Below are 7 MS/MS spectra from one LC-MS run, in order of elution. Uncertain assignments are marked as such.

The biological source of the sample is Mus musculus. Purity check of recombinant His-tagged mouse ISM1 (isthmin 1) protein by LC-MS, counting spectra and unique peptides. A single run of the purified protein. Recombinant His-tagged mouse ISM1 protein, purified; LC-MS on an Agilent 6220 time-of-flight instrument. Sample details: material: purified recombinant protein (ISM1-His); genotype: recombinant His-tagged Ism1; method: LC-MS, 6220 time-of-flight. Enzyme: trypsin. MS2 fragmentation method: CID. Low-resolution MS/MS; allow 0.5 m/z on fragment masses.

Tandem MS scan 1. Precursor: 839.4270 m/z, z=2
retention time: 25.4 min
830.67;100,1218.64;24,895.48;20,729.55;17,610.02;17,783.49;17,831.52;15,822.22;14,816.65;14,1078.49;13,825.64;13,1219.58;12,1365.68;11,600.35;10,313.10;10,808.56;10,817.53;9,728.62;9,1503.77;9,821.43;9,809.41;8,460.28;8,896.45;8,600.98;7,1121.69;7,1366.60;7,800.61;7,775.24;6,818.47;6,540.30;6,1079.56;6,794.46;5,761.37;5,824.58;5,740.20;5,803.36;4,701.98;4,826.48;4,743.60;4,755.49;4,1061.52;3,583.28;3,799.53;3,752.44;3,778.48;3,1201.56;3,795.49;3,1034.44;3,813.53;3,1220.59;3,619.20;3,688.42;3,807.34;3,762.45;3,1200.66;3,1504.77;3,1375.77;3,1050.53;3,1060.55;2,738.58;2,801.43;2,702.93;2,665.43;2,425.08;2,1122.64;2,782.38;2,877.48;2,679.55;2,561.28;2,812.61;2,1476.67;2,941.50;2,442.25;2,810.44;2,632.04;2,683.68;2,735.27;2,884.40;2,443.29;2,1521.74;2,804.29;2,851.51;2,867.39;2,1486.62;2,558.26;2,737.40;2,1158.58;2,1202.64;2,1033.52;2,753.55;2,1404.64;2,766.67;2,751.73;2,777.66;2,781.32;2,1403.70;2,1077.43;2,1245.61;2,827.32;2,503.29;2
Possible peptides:
1. (fo)-QRFPPETGHPSLQR | 80%
Fragment matches:
| m/z | ion |
|---|---|
| 503.29 | y4 |
| 600.35 | y5 +P |
| 737.40 | y6 +H |
| 794.46 | y7 +G |
| 895.48 | y8 +T |
| 1121.69 | y10 +PE |
| 561.28 | y10++ |
| 1218.64 | y11 +P |
| 610.02 | y11++ |
| 1365.68 | y12 +F |
| 761.37 | y13++ +R |
| 313.10 | b2 +(fo)-QR |
| 460.28 | b3 +F |
| 783.49 | b6 +PPE |
| 884.40 | b7 +T |
| 941.50 | b8 +G |
| 1078.49 | b9 +H |
| 1375.77 | b12 +PSL |
| 1503.77 | b13 +Q |
| 583.28 | y5-NH3 |
| 877.48 | y8-H2O |
| 1200.66 | y11-H2O |
| 1201.56 | y11-NH3 |
| 442.25 | b3-H2O |
| 540.30 | b4-NH3 |
| 1060.55 | b9-H2O |
| 1061.52 | b9-NH3 |
| 755.49 | a6 |
| 1050.53 | a9 |
| 830.67 | prec-H2O++ |
| 795.49 | y7 13C |
| 896.45 | y8 13C |
| 1079.56 | b9 13C |
| 1122.64 | y10 13C |
| 1202.64 | y11-NH3 13C |
| 1219.58 | y11 13C |
| 1366.60 | y12 13C |

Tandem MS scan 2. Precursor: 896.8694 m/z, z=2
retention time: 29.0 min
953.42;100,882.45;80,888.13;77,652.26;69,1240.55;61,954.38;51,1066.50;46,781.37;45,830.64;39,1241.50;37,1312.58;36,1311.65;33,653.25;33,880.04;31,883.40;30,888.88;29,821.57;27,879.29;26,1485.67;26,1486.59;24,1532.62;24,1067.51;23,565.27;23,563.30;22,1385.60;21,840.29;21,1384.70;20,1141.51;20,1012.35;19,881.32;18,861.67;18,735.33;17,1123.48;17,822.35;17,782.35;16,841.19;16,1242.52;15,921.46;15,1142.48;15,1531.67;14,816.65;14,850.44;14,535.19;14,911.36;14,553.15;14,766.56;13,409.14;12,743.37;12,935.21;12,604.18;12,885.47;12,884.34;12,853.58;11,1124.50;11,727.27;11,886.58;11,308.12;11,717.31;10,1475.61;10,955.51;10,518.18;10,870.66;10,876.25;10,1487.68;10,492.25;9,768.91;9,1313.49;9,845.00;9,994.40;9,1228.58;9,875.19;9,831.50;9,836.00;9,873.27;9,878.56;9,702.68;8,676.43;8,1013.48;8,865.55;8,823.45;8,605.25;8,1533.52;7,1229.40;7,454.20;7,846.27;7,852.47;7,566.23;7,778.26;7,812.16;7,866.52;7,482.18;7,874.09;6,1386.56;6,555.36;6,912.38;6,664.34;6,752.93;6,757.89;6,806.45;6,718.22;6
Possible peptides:
1. SC[+71.0371]GYAC[+71.0371]IATESRTC[+71.0371]D | 90%
Fragment matches:
| m/z | ion |
|---|---|
| 308.12 | y2 +C[+71.0371]D |
| 409.14 | y3 +T |
| 565.27 | y4 +R |
| 652.26 | y5 +S |
| 781.37 | y6 +E |
| 882.45 | y7 +T |
| 953.42 | y8 +A |
| 1066.50 | y9 +I |
| 1240.55 | y10 +C[+71.0371] |
| 1311.65 | y11 +A |
| 1531.67 | y13 +GY |
| 766.56 | y13++ |
| 853.58 | y14++ +C[+71.0371] |
| 482.18 | b4 |
| 553.15 | b5 +A |
| 727.27 | b6 +C[+71.0371] |
| 840.29 | b7 +I |
| 911.36 | b8 +A |
| 1012.35 | b9 +T |
| 1141.51 | b10 +E |
| 1228.58 | b11 +S |
| 1384.70 | b12 +R |
| 1485.67 | b13 +T |
| 830.64 | b14++ +C[+71.0371] |
| 535.19 | b5-H2O |
| 994.40 | b9-H2O |
| 1123.48 | b10-H2O |
| 454.20 | a4 |
| 888.13 | prec-H2O++ |
| 566.23 | y4 13C |
| 653.25 | y5 13C |
| 782.35 | y6 13C |
| 883.40 | y7 13C |
| 912.38 | b8 13C |
| 954.38 | y8 13C |
| 1013.48 | b9 13C |
| 1067.51 | y9 13C |
| 1124.50 | b10-H2O 13C |
| 1142.48 | b10 13C |
| 1229.40 | b11 13C |
| 1241.50 | y10 13C |
| 1385.60 | b12 13C |
| 1486.59 | b13 13C |

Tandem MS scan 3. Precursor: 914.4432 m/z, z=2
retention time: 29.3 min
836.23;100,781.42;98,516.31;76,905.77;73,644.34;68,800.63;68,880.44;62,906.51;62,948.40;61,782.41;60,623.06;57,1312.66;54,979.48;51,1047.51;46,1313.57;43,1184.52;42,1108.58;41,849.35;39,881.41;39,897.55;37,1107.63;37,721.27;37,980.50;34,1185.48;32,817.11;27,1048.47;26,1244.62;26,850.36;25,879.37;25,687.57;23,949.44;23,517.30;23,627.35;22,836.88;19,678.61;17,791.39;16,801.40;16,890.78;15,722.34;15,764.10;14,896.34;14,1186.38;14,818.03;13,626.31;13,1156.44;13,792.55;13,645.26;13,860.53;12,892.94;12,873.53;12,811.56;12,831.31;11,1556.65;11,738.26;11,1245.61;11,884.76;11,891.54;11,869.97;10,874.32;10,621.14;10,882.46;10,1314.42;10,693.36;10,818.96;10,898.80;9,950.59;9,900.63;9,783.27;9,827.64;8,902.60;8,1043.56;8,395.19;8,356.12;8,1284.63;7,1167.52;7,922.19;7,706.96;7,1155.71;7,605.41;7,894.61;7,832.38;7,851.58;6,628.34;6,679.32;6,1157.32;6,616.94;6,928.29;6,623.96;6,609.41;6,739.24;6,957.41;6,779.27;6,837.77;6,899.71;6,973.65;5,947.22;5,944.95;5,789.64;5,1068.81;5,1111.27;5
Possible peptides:
1. (fo)-EAPEEHQVVHQPFPR | 85%
Modified residues: formylation on the N-terminus
Fragment matches:
| m/z | ion |
|---|---|
| 516.31 | y4 |
| 644.34 | y5 +Q |
| 781.42 | y6 +H |
| 880.44 | y7 +V |
| 979.48 | y8 +V |
| 1107.63 | y9 +Q |
| 1244.62 | y10 +H |
| 623.06 | y10++ |
| 687.57 | y11++ +E |
| 800.63 | y13++ +PE |
| 836.23 | y14++ +A |
| 721.27 | b6 |
| 849.35 | b7 +Q |
| 948.40 | b8 +V |
| 1047.51 | b9 +V |
| 1184.52 | b10 +H |
| 1312.66 | b11 +Q |
| 1556.65 | b13 +PF |
| 626.31 | y5-H2O |
| 627.35 | y5-NH3 |
| 831.31 | b7-H2O |
| 1167.52 | b10-NH3 |
| 693.36 | a6 |
| 1284.63 | a11 |
| 905.77 | prec-H2O++ |
| 517.30 | y4 13C |
| 628.34 | y5-NH3 13C |
| 645.26 | y5 13C |
| 722.34 | b6 13C |
| 782.41 | y6 13C |
| 850.36 | b7 13C |
| 881.41 | y7 13C |
| 949.44 | b8 13C |
| 980.50 | y8 13C |
| 1048.47 | b9 13C |
| 1185.48 | b10 13C |
| 1245.61 | y10 13C |
| 1313.57 | b11 13C |

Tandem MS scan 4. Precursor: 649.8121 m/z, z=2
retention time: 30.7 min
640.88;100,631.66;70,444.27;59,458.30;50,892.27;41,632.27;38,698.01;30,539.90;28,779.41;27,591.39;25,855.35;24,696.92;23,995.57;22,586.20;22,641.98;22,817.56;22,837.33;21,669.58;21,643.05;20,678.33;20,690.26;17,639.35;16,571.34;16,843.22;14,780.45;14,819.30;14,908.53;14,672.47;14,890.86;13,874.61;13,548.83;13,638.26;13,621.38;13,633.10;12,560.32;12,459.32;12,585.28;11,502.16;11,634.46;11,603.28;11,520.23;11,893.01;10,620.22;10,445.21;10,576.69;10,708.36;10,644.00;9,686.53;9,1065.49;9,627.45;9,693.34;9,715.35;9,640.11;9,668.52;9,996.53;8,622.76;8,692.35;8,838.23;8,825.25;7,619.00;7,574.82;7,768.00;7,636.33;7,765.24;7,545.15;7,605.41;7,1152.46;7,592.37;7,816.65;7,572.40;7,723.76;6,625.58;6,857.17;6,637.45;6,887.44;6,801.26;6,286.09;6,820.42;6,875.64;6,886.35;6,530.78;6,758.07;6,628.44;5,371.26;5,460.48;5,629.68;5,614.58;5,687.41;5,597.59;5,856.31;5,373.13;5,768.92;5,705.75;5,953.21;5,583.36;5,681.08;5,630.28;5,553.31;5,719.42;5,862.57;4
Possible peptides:
1. DSTSETSFPLSK | 99%
Modified residues: none
Fragment matches:
| m/z | ion |
|---|---|
| 444.27 | y4 |
| 591.39 | y5 +F |
| 678.33 | y6 +S |
| 779.41 | y7 +T |
| 908.53 | y8 +E |
| 995.57 | y9 +S |
| 548.83 | y10++ +T |
| 520.23 | b5 |
| 621.38 | b6 +T |
| 708.36 | b7 +S |
| 855.35 | b8 +F |
| 1065.49 | b10 +PL |
| 1152.46 | b11 +S |
| 286.09 | b3-H2O |
| 373.13 | b4-H2O |
| 502.16 | b5-H2O |
| 603.28 | b6-H2O |
| 690.26 | b7-H2O |
| 837.33 | b8-H2O |
| 640.88 | prec-H2O++ |
| 445.21 | y4 13C |
| 780.45 | y7 13C |
| 838.23 | b8-H2O 13C |
| 856.31 | b8 13C |
| 996.53 | y9 13C |

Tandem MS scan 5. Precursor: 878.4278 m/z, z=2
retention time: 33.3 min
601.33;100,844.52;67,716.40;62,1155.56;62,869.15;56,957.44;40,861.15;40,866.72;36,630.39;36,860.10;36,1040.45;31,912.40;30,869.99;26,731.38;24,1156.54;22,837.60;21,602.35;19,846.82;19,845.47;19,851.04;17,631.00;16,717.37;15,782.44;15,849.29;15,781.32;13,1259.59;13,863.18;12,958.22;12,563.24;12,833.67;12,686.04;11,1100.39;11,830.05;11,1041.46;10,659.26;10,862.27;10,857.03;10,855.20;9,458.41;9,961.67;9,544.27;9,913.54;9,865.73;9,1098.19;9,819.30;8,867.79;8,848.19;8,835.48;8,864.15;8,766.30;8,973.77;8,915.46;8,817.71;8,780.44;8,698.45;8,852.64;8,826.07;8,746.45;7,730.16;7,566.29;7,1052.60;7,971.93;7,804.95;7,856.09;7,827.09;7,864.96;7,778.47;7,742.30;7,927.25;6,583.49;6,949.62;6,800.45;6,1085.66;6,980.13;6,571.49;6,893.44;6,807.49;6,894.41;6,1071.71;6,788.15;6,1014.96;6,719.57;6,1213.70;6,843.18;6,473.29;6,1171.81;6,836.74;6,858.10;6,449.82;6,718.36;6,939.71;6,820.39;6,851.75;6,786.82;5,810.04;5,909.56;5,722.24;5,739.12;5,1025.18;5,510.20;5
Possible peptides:
1. FFSDC[+71.0371]KIQN[+0.9840]GAQGIR | 90%
Fragment matches:
| m/z | ion |
|---|---|
| 473.29 | y4 |
| 544.27 | y5 +A |
| 601.33 | y6 +G |
| 716.40 | y7 +N[+0.9840] |
| 844.52 | y8 +Q |
| 957.44 | y9 +I |
| 1085.66 | y10 +K |
| 1259.59 | y11 +C[+71.0371] |
| 630.39 | y11++ |
| 731.38 | y13++ +SD |
| 912.40 | b7 |
| 1040.45 | b8 +Q |
| 1155.56 | b9 +N[+0.9840] |
| 781.32 | b6-H2O |
| 869.15 | prec-H2O++ |
| 602.35 | y6 13C |
| 717.37 | y7 13C |
| 845.47 | y8 13C |
| 913.54 | b7 13C |
| 1041.46 | b8 13C |
| 1156.54 | b9 13C |

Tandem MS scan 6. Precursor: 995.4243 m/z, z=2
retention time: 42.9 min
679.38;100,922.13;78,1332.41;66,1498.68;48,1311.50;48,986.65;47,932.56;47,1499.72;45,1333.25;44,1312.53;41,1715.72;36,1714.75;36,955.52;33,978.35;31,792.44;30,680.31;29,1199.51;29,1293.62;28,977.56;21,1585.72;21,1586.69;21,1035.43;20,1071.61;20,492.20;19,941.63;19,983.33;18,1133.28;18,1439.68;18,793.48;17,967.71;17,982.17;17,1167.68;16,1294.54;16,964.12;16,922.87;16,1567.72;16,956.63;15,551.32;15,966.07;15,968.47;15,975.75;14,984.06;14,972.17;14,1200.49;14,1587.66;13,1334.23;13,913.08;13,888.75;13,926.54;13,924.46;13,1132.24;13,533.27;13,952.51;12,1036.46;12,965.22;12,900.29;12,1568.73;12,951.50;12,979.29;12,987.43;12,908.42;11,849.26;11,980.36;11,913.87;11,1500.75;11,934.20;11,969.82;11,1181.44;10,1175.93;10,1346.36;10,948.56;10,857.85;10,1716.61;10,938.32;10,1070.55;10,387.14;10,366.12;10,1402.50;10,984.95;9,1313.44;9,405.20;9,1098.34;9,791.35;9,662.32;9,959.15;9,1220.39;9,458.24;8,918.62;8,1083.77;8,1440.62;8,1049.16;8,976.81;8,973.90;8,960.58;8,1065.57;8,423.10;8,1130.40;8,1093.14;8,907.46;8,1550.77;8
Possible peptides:
1. C[+71.0371]TESPSDEDYIKQFQE | 90%
Fragment matches:
| m/z | ion |
|---|---|
| 423.10 | y3 +FQE |
| 551.32 | y4 +Q |
| 679.38 | y5 +K |
| 792.44 | y6 +I |
| 955.52 | y7 +Y |
| 1070.55 | y8 +D |
| 1199.51 | y9 +E |
| 1498.68 | y12 +PSD |
| 1585.72 | y13 +S |
| 1714.75 | y14 +E |
| 908.42 | y15++ +T |
| 405.20 | b3 +C[+71.0371]TE |
| 492.20 | b4 +S |
| 791.35 | b7 +PSD |
| 1035.43 | b9 +ED |
| 1311.50 | b11 +YI |
| 1439.68 | b12 +K |
| 1567.72 | b13 +Q |
| 922.13 | b15++ +FQ |
| 533.27 | y4-H2O |
| 662.32 | y5-NH3 |
| 387.14 | b3-H2O |
| 1550.77 | b13-NH3 |
| 857.85 | y14++ or b14++ |
| 986.65 | prec-H2O++ |
| 680.31 | y5 13C |
| 956.63 | y7 13C |
| 1036.46 | b9 13C |
| 1200.49 | y9 13C |
| 1312.53 | b11 13C |
| 1440.62 | b12 13C |
| 1499.72 | y12 13C |
| 1586.69 | y13 13C |
| 1715.72 | y14 13C |

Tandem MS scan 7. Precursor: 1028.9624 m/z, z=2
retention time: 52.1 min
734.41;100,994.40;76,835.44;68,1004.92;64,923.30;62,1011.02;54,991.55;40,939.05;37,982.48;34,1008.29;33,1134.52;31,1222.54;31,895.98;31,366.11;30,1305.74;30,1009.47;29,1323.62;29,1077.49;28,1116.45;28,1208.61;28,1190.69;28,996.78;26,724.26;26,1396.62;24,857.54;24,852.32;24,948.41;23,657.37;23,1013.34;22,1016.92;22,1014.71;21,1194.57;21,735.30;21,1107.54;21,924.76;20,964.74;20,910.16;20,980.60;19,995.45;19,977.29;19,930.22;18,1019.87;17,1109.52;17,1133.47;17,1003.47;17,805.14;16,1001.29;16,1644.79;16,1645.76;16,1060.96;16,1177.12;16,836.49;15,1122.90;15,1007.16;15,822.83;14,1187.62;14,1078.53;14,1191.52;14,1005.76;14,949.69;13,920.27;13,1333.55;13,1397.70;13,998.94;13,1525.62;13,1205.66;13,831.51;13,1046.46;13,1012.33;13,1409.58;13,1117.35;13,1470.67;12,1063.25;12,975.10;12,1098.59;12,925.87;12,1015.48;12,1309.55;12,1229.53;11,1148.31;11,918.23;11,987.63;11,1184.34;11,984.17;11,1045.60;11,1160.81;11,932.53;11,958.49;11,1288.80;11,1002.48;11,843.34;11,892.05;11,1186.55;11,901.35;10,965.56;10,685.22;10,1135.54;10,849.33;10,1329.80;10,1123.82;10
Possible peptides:
1. SMLSLESTTLAAQHC[+71.0371]C[+71.0371]YG | 90%
Fragment matches:
| m/z | ion |
|---|---|
| 724.26 | y5 |
| 852.32 | y6 +Q |
| 923.30 | y7 +A |
| 994.40 | y8 +A |
| 1107.54 | y9 +L |
| 1208.61 | y10 +T |
| 1309.55 | y11 +T |
| 1396.62 | y12 +S |
| 1525.62 | y13 +E |
| 849.33 | b8 |
| 1134.52 | b11 +TLA |
| 1205.66 | b12 +A |
| 1470.67 | b14 +QH |
| 1644.79 | b15 +C[+71.0371] |
| 991.55 | b17++ +C[+71.0371]Y |
| 932.53 | b9-H2O |
| 1045.60 | b10-H2O |
| 1187.62 | b12-H2O |
| 1019.87 | prec-H2O++ |
| 995.45 | y8 13C |
| 1135.54 | b11 13C |
| 1397.70 | y12 13C |
| 1645.76 | b15 13C |